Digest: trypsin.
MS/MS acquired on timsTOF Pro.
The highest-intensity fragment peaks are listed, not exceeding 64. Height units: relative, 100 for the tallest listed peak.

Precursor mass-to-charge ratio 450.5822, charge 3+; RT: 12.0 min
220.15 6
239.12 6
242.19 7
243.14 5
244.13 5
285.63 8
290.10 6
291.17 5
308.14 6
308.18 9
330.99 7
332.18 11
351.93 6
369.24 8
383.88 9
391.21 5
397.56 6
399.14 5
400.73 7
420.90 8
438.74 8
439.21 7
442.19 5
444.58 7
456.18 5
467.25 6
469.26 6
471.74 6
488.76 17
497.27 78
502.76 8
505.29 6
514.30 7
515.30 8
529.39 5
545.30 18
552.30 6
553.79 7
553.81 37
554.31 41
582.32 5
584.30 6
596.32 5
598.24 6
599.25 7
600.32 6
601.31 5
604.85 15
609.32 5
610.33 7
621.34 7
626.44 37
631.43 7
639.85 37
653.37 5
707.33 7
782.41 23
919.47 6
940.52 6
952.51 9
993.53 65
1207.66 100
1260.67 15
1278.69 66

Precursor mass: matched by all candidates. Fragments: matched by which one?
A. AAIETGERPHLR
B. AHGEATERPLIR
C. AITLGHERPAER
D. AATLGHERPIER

Option D. Tally of matched b and y ions: 3 for A, 2 for B, 2 for C and 9 for D.

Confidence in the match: 0.99
Ions assigned:
b3	244.13
internal LGH	308.18
y6-H2O(2+)	391.21
parent-H2O(3+)	444.58
b9(2+)	467.25
y8-NH3(2+)	488.76
y8(2+)	497.27
y4	514.30
y9-NH3(2+)	545.30
y9(2+)	553.81
y9(2+) M+1	554.31
y11(2+)	639.85
y5-NH3	653.37
y6-NH3	782.41
y7-NH3	919.47
y8	993.53
y10	1207.66
y11-H2O	1260.67
y11	1278.69